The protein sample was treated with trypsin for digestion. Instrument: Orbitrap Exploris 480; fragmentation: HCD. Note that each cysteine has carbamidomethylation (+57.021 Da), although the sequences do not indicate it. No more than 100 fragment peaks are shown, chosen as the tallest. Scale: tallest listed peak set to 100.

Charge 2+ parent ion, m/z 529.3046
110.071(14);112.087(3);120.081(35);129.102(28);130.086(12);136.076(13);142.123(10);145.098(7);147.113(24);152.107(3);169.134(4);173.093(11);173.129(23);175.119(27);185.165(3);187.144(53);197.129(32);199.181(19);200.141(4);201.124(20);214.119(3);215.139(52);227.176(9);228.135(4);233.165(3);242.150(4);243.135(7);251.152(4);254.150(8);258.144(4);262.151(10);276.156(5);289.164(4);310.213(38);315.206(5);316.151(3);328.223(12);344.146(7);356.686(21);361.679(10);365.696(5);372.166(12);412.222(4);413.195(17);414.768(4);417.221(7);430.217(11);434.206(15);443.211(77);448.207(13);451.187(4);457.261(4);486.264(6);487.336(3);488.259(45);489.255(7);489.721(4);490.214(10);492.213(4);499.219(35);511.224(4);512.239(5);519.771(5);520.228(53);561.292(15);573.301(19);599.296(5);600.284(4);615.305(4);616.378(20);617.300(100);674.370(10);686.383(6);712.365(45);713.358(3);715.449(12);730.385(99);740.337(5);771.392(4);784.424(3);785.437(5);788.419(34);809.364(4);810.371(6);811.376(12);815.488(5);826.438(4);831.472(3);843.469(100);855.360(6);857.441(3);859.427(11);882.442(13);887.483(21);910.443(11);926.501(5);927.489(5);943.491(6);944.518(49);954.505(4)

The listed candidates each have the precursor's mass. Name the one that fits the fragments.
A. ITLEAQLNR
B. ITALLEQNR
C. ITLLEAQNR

The answer is ITLLEAQNR, option C. The b and y ions that match come to 9 for A, 6 for B and 11 for C.

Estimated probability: 99%
Explained peaks:
  112.09 immonium R-NH3
  175.12 y1
  187.14 a2
  197.13 b2-H2O
  199.18 internal-LL-CO
  215.14 b2
  227.18 internal-LL
  243.14 internal-LE
  289.16 y2
  310.21 b3-H2O
  328.22 b3
  365.70 y6(2+)
  417.22 y3
  488.26 y4
  599.30 y5-H2O
  617.30 y5
  713.36 y6-NH3
  730.39 y6
  826.44 y7-NH3
  843.47 y7
  926.50 y8-H2O
  927.49 y8-NH3
  944.52 y8
Likely interfering peptide: ATVNLLGDEK/2 at m/z 530.29, with y1 147.11, b2 173.09, y2 276.16, y4 448.21, y5 561.29, y6 674.37, b8 784.42, y7 788.42, y8 887.48